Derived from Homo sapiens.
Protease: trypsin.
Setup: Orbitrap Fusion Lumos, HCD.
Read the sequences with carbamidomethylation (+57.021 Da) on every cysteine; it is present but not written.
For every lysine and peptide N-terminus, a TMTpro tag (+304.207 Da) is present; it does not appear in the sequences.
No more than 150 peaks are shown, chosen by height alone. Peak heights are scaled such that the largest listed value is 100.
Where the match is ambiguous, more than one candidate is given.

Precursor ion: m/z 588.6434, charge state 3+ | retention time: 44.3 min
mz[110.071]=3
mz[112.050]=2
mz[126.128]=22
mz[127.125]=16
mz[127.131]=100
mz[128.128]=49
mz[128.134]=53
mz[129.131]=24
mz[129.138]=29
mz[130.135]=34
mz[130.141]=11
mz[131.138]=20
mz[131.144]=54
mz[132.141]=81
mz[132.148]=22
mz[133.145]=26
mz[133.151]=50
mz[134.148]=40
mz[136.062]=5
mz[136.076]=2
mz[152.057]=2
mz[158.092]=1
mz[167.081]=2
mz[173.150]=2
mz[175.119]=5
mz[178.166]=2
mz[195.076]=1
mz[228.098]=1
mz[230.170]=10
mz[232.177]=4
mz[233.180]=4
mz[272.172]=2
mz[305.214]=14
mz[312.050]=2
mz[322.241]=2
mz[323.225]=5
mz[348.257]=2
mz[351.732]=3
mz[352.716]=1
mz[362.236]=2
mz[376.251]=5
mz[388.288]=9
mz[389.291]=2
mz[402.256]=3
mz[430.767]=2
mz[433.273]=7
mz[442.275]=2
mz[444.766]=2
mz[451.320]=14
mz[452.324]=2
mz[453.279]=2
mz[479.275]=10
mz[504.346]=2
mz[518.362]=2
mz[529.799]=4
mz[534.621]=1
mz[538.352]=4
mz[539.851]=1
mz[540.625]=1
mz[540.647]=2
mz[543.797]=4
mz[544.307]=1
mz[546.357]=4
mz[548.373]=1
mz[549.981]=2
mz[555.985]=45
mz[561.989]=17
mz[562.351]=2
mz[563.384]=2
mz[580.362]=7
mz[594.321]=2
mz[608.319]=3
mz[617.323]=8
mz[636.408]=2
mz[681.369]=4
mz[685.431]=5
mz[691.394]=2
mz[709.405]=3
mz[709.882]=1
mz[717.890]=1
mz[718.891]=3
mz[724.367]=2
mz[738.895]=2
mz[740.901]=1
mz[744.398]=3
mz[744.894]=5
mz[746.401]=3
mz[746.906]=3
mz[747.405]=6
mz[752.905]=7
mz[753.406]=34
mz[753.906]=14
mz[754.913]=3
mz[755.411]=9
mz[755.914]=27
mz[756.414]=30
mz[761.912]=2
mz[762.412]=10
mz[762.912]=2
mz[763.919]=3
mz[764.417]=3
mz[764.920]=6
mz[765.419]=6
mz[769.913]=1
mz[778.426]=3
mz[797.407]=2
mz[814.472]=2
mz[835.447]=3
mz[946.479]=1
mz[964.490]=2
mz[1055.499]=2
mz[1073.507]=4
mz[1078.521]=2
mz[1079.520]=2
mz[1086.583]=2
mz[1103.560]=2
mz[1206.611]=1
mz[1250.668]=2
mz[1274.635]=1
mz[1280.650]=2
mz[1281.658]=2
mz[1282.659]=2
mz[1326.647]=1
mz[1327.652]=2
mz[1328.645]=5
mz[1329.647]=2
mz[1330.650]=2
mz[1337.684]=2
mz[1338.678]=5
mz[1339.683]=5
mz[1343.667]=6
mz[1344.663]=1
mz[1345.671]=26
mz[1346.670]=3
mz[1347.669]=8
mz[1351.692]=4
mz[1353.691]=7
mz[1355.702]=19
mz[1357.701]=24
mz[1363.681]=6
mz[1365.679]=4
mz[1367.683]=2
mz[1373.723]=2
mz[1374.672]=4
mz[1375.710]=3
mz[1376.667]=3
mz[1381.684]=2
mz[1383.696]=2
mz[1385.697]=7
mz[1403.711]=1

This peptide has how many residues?
Residue count: 10.

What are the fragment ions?
126.128 tag reporter, 127.125 tag reporter, 127.131 tag reporter, 128.128 tag reporter, 128.134 tag reporter, 129.131 tag reporter, 129.138 tag reporter, 130.135 tag reporter, 130.141 tag reporter, 131.138 tag reporter, 131.144 tag reporter, 132.141 tag reporter, 132.148 tag reporter, 133.145 tag reporter, 133.151 tag reporter, 134.148 tag reporter, 305.214 intact tag, 348.257 a1, 351.732 b4^2+, 376.251 b1, 433.273 b2, 444.766 b6^2+, 451.320 y1, 452.324 y1 13C, 479.275 b7-H3PO4^2+, 518.362 a3, 543.797 b8-H3PO4^2+, 546.357 b3, 555.985 parent-H3PO4^3+, 562.351 y2-H2O, 580.362 y2, 608.319 b9-H3PO4^2+, 685.431 b4-NH3, 691.394 y3-H2O, 709.405 y3, 778.426 y4-H3PO4, 814.472 b5-NH3, 835.447 y5-H3PO4, 964.490 y6-H3PO4, 1086.583 b8-H3PO4

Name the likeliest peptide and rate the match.
AGLREGS(+79.97)EEK (99%)

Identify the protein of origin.
Band 4.1-like protein 1 (EPB41L1, Q9H4G0), residues 558 to 567.

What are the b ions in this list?
b1, b2, b3, b4 and b6.

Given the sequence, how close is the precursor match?
Using the theoretical m/z of 588.6443, one obtains an error of -1.6 ppm.